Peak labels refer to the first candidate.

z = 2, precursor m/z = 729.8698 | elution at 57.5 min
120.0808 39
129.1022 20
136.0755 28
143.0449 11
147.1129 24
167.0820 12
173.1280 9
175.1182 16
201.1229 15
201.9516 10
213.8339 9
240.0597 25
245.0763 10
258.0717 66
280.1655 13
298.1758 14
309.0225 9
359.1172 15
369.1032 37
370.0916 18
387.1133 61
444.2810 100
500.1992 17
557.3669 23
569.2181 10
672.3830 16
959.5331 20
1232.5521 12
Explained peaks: 129.1022 y_1-18, 143.0449 b_1, 147.1129 y_1, 173.1280 LS-28 internal, 201.1229 LS internal, 240.0597 b_2-18, 245.0763 DE internal, 258.0717 b_2, 280.1655 LPS-18 internal, 298.1758 LPS internal, 359.1172 a_3, 369.1032 b_3-18, 370.0916 b_3-17, 387.1133 b_3, 444.2810 y_4, 500.1992 b_4, 557.3669 y_5, 569.2181 b_5-18, 672.3830 y_6, 959.5331 y_9
Best hit: (fo)-NDELSSIDLPSLK
Certainty: likely, 80%
Other candidates: none

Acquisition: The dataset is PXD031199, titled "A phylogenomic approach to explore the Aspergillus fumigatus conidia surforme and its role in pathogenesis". Sample conditions: material: conidial surface peptides (trypsin shaving); medium: potato dextrose agar. Peptides were generated by digestion with trypsin. Measured on Q Exactive HF.